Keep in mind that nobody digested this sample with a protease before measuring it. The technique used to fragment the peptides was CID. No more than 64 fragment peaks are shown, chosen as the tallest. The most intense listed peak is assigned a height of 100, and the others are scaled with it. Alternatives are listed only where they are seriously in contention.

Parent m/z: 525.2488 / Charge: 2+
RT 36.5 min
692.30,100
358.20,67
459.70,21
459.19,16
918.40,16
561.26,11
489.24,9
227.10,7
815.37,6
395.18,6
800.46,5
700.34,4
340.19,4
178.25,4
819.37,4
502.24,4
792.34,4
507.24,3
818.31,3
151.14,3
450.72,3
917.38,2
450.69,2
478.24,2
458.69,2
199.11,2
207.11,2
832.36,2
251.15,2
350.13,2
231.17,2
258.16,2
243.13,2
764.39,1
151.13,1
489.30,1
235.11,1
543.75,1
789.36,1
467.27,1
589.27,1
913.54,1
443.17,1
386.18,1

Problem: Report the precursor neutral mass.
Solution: 1048.483 Da, found by subtracting 1.00728 from the m/z and multiplying the difference by 2.

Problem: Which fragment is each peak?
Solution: 199.11 -> int. PE-CO | 227.10 -> int. PE | 243.13 -> y2-H2O | 258.16 -> b2 | 340.19 -> y3-H2O | 358.20 -> y3 | 386.18 -> b7-H2O²⁺ | 395.18 -> b7²⁺ | 450.69 -> b8-H2O²⁺ | 459.70 -> b8²⁺ | 489.24 -> y4 | 561.26 -> b5 | 692.30 -> b6 | 789.36 -> b7 | 792.34 -> y7 | 918.40 -> b8

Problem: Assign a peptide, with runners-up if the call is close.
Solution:
1. TRSSEMPEL | firm